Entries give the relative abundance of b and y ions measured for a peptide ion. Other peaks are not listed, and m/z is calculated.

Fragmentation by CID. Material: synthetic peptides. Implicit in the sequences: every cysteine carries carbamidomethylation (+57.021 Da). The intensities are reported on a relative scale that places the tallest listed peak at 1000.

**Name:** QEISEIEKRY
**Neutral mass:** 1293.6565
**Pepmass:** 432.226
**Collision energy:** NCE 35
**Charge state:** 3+
mz	abundance	ion
182.0812	59	y1
233.6423	38	y3^2+
258.1085	18	b2
298.1635	20	y4^2+
338.1823	27	y2
354.7056	520	y5^2+
371.1925	16	b3
419.2269	105	y6^2+
458.2245	2	b4
462.7429	1000	y7^2+
466.2773	70	y3
479.2480	2	b8^2+
519.2849	479	y8^2+
557.2986	99	b9^2+
583.8062	24	y9^2+
587.2672	8	b5
595.3198	89	y4
700.3512	6	b6
708.4039	17	y5
829.3938	1	b7
837.4465	1	y6
924.4785	1	y7
1037.5626	1	y8

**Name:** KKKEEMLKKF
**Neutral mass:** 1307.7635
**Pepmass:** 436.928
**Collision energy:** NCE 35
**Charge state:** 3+
mz	abundance	ion
129.1022	200	b2^2+
166.0863	327	y1
193.1497	14	b3^2+
257.1972	63	b2
268.1837	23	y4^2+
294.1812	136	y2
322.1923	41	b5^2+
333.7040	180	y5^2+
385.2922	87	b3
387.7126	139	b6^2+
398.2253	121	y6^2+
422.2762	299	y3
444.2546	47	b7^2+
508.3021	252	b8^2+
514.3348	92	b4
526.7941	225	y8^2+
535.3602	115	y4
572.3495	622	b9^2+
590.8416	1000	y9^2+
643.3774	32	b5
666.4008	81	y5
774.4178	3	b6
795.4433	4	y6
887.5019	63	b7
924.4859	8	y7
1015.5969	13	b8

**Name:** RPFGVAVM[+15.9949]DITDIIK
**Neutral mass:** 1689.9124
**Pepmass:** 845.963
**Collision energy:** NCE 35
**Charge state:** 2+
mz	abundance	ion
254.1611	104	b2
260.1969	124	y2
364.2161	4	b7^2+
373.2809	313	y3
401.2296	55	b3
409.2369	28	y7^2+
437.7338	37	b8^2+
458.2510	49	b4
488.3079	86	y4
532.2888	24	y9^2+
551.7893	142	b10^2+
557.3195	156	b5
589.3555	173	y5
602.3132	138	b11^2+
617.3416	45	y11^2+
628.3566	332	b6
645.8523	69	y12^2+
659.8267	992	b12^2+
702.4396	873	y6
716.3687	1000	b13^2+
719.3865	110	y13^2+
727.4250	226	b7
767.9129	76	y14^2+
772.9107	459	b14^2+
817.4666	277	y7
874.4604	87	b8
964.5020	47	y8
989.4873	609	b9
1063.5704	41	y9
1102.5714	199	b10
1134.6075	51	y10
1203.6190	100	b11
1233.6759	18	y11
1290.6974	61	y12
1318.6460	553	b12
1431.7301	397	b13
1437.7657	163	y13
1534.8186	34	y14
1544.8141	217	b14

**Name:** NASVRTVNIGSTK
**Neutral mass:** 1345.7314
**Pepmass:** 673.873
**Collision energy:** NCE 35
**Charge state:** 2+
mz	abundance	ion
248.1605	181	y2
273.1194	10	b3
310.1741	21	y6^2+
315.1719	114	b6^2+
335.1925	160	y3
372.1878	35	b4
392.2140	546	y4
410.2322	30	y8^2+
421.7276	58	b8^2+
488.2827	59	y9^2+
505.2980	303	y5
506.7803	129	b10^2+
528.2889	163	b5
537.8170	162	y10^2+
550.2964	59	b11^2+
581.3329	604	y11^2+
616.8515	282	y12^2+
619.3409	357	y6
629.3365	149	b6
718.4094	112	y7
728.4050	332	b7
819.4570	184	y8
842.4479	652	b8
955.5320	1000	b9
975.5582	171	y9
1012.5534	669	b10
1074.6266	91	y10
1099.5854	626	b11
1161.6586	166	y11
1200.6332	610	b12
1232.6957	11	y12

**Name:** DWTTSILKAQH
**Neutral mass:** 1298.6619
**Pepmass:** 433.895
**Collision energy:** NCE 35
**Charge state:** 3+
mz	abundance	ion
142.5713	2	y2^2+
298.6794	1	y5^2+
355.1725	32	y3
355.2214	32	y6^2+
403.1612	33	b3
473.2556	19	b8^2+
483.2674	25	y4
499.7851	1000	y9^2+
504.2089	2	b4
591.2409	3	b5
592.8248	10	y10^2+
596.3515	24	y5
704.3250	1	b6
709.4355	8	y6
796.4676	13	y7
817.4091	1	b7
897.5153	2	y8
945.5040	1	b8
998.5629	3	y9
1016.5411	1	b9

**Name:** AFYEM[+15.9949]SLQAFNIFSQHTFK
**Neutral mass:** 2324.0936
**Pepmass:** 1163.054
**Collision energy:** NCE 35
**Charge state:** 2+
mz	abundance	ion
382.1761	24	b3
395.2289	86	y3
511.2187	33	b4
532.2878	177	y4
634.8248	6	y10^2+
658.2542	71	b5
660.3464	90	y5
670.3433	8	y11^2+
745.2861	42	b6
747.3784	476	y6
834.4307	66	y14^2+
858.3702	120	b7
894.4468	772	y7
907.9484	77	y15^2+
965.9432	11	b16^2+
972.4697	197	y16^2+
986.4288	170	b8
1007.5309	291	y8
1016.4671	21	b17^2+
1054.0013	308	y17^2+
1057.4659	283	b9
1090.0013	76	b18^2+
1121.5739	924	y9
1127.5355	55	y18^2+
1204.5343	144	b10
1268.6422	758	y10
1318.5773	65	b11
1339.6793	1000	y11
1431.6613	318	b12
1467.7379	596	y12
1578.7297	101	b13
1580.8220	218	y13
1665.7617	27	b14
1667.8540	214	y14
1793.8203	38	b15
1814.8894	44	y15
1930.8793	89	b16
1943.9320	10	y16

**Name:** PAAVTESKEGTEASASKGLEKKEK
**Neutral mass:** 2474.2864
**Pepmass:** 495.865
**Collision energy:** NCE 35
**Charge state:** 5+
mz	abundance	ion
147.1128	27	y1
169.0972	143	b2
202.6288	8	y3^2+
221.1342	9	y5^3+
240.1343	161	b3
266.6763	95	y4^2+
276.1554	79	y2
320.5343	12	y8^3+
331.1976	19	y5^2+
339.2027	214	b4
349.5450	43	y9^3+
373.2240	111	y10^3+
392.7136	47	b8^2+
402.2347	446	y11^3+
404.2504	84	y3
416.2504	103	y7^2+
425.9138	635	y12^3+
440.2504	183	b5
457.2349	284	b9^2+
468.9279	182	y13^3+
480.2979	495	y8^2+
485.7456	653	b10^2+
502.6105	21	y14^3+
521.6177	170	y15^3+
523.8138	430	y9^2+
532.3453	101	y4
536.2695	178	b11^2+
559.3324	1000	y10^2+
564.6318	137	y16^3+
567.9479	124	b18^3+
569.2930	477	b6
600.7908	451	b12^2+
602.8484	872	y11^2+
605.6425	774	b19^3+
607.3302	291	y17^3+
638.3670	651	y12^2+
648.6567	193	b20^3+
656.3250	122	b7
661.3879	122	y5
679.3550	290	y19^3+
679.8253	290	b14^2+
691.3550	61	b21^3+
702.8883	82	y13^2+
713.0376	426	y20^3+
715.3439	108	b15^2+
734.0533	67	b22^3+
746.0604	141	y21^3+
753.4121	19	y14^2+
758.8599	15	b16^2+
769.7394	34	y22^3+
774.4720	37	y6
781.9229	18	y15^2+
784.4199	41	b8
793.4185	5	y23^3+
831.4935	48	y7
846.4442	43	y16^2+
907.9601	9	b19^2+
910.4916	11	y17^2+
913.4625	26	b9
959.5884	5	y8
970.4840	11	b10
972.4814	16	b20^2+
1018.5289	1	y19^2+
1071.5317	2	b11
1271.6113	1	b13
1358.6434	1	b14
1429.6805	1	b15

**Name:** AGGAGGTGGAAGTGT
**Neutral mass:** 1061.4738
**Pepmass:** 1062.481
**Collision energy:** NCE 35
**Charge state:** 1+
mz	abundance	ion
314.1459	7	b5
335.1561	8	y4
371.1674	9	b6
406.1932	34	y5
472.2150	83	b7
477.2303	27	y6
529.2365	84	b8
534.2518	87	y7
586.2579	72	b9
591.2733	339	y8
657.2951	355	b10
692.3210	1000	y9
728.3322	708	b11
749.3424	600	y10
785.3536	256	b12
806.3639	845	y11
877.4010	196	y12
886.4013	720	b13
934.4225	692	y13
943.4228	353	b14
991.4439	122	y14

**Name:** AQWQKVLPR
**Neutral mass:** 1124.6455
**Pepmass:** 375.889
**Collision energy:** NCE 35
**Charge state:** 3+
mz	abundance	ion
136.5895	4	y2^2+
175.1190	31	y1
193.1315	6	y3^2+
200.1030	163	b2
242.6657	16	y4^2+
272.1717	328	y2
306.7132	72	y5^2+
321.6715	30	b5^2+
385.2558	151	y3
386.1823	49	b3
427.7478	76	b7^2+
463.7822	1000	y7^2+
476.2742	1	b8^2+
484.3242	61	y4
514.2408	26	b4
527.8115	87	y8^2+
612.4191	15	y5
642.3358	27	b5
740.4777	1	y6
741.4042	47	b6
854.4883	1	b7

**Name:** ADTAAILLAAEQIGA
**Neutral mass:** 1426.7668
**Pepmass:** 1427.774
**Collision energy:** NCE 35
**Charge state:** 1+
mz	abundance	ion
543.2773	4	b6
656.3614	16	b7
659.3359	5	y7
769.4454	49	b8
772.4199	8	y8
840.4825	100	b9
885.5040	4	y9
911.5197	113	b10
998.5881	1	y10
1040.5623	157	b11
1069.6252	3	y11
1140.6624	4	y12
1168.6208	220	b12
1241.7100	3	y13
1281.7048	1000	b13
1338.7263	225	b14
1356.7369	11	y14

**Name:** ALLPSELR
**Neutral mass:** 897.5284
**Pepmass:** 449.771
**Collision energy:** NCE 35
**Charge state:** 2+
mz	abundance	ion
175.1190	3	y1
185.1284	273	b2
288.2030	14	y2
298.2125	458	b3
301.1689	128	y5^2+
357.7109	503	y6^2+
395.2653	8	b4
414.2529	4	y7^2+
417.2456	5	y3
482.2973	2	b5
504.2776	17	y4
601.3304	1000	y5
611.3399	8	b6
714.4145	251	y6
724.4240	4	b7
827.4985	1	y7

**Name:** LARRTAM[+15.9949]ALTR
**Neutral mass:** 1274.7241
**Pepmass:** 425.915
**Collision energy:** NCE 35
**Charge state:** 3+
mz	abundance	ion
171.1184	2	b3^2+
175.1190	232	y1
185.1284	31	b2
195.1290	9	y3^2+
230.6475	15	y4^2+
249.1690	155	b4^2+
276.1666	126	y2
299.6928	93	b5^2+
304.1653	58	y5^2+
335.2114	47	b6^2+
339.6838	10	y6^2+
341.2296	36	b3
389.2507	214	y3
390.2076	1000	y7^2+
408.7291	97	b7^2+
444.2476	101	b8^2+
460.2878	487	y4
468.2582	69	y8^2+
497.3307	223	b4
500.7897	266	b9^2+
546.3088	10	y9^2+
551.3135	399	b10^2+
581.8273	50	y10^2+
598.3784	13	b5
607.3232	119	y5
669.4155	10	b6
678.3604	78	y6
779.4080	24	y7
887.4880	1	b8

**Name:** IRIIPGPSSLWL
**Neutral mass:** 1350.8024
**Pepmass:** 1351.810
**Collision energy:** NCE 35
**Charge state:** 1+
mz	abundance	ion
383.2765	3	b3
496.3606	28	b4
650.4348	34	b6
702.3821	54	y6
747.4875	16	b7
759.4036	12	y7
834.5196	34	b8
856.4564	575	y8
921.5516	44	b9
969.5404	74	y9
1034.6357	50	b10
1082.6245	5	y10
1220.7150	243	b11
1238.7256	1000	y11